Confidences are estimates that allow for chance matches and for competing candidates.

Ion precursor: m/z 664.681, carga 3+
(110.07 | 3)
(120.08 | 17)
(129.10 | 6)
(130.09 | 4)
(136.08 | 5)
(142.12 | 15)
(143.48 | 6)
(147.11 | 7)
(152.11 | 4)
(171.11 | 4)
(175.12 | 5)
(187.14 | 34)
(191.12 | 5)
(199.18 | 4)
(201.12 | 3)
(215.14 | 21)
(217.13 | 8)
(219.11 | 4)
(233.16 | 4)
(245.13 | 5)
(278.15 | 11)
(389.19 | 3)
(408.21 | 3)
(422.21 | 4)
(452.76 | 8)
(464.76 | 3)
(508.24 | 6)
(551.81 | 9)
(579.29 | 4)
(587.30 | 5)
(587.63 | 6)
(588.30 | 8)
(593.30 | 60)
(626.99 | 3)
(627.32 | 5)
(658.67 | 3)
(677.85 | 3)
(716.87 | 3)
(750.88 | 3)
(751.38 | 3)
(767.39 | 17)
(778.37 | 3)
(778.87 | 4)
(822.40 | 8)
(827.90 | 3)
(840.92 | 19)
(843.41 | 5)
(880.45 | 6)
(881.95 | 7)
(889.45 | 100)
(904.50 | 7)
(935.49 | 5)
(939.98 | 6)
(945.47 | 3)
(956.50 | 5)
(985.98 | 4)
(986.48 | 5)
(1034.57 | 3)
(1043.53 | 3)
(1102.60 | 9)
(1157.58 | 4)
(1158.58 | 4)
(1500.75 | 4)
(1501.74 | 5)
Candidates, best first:
#1 ITPFTFH(cam)GVISNITEMK, 0.70
#2 something else, 0.30
Neutral mass: 1991.021 Da
Labelled peaks:
(110.07 | 3) (imm H)
(120.08 | 17) (imm F)
(129.10 | 6) (y1-H2O)
(130.09 | 4) (y1-NH3)
(136.08 | 5) (?)
(142.12 | 15) (?)
(143.48 | 6) (?)
(147.11 | 7) (y1)
(152.11 | 4) (?)
(171.11 | 4) (?)
(175.12 | 5) (?)
(187.14 | 34) (a2)
(191.12 | 5) (?)
(199.18 | 4) (?)
(201.12 | 3) (int(IS))
(215.14 | 21) (b2)
(217.13 | 8) (int(PF-CO))
(219.11 | 4) (?)
(233.16 | 4) (?)
(245.13 | 5) (int(PF))
(278.15 | 11) (y2)
(389.19 | 3) (y3-H2O)
(408.21 | 3) (?)
(422.21 | 4) (?)
(452.76 | 8) (?)
(464.76 | 3) (?)
(508.24 | 6) (y4)
(551.81 | 9) (?)
(579.29 | 4) (?)
(587.30 | 5) (?)
(587.63 | 6) (?)
(588.30 | 8) (?)
(593.30 | 60) (y15(3+))
(626.99 | 3) (?)
(627.32 | 5) (?)
(658.67 | 3) (parent-H2O(3+))
(677.85 | 3) (?)
(716.87 | 3) (y12(2+))
(750.88 | 3) (?)
(751.38 | 3) (?)
(767.39 | 17) (y13(2+))
(778.37 | 3) (?)
(778.87 | 4) (?)
(822.40 | 8) (y7)
(827.90 | 3) (?)
(840.92 | 19) (y14(2+))
(843.41 | 5) (?)
(880.45 | 6) (y15-H2O(2+))
(881.95 | 7) (?)
(889.45 | 100) (y15(2+))
(904.50 | 7) (?)
(935.49 | 5) (y8)
(939.98 | 6) (y16(2+))
(945.47 | 3) (?)
(956.50 | 5) (?)
(985.98 | 4) (?)
(986.48 | 5) (?)
(1034.57 | 3) (?)
(1043.53 | 3) (?)
(1102.60 | 9) (?)
(1157.58 | 4) (?)
(1158.58 | 4) (?)
(1500.75 | 4) (?)
(1501.74 | 5) (?)

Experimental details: The sample was obtained from Caenorhabditis elegans. The sample: treatment: BS3 cross-linking; dose: 0.5 mM BS3; extract: in-gel trypsin digest of cross-linked bands. Proteins were digested with trypsin. The instrument was Orbitrap Ascend.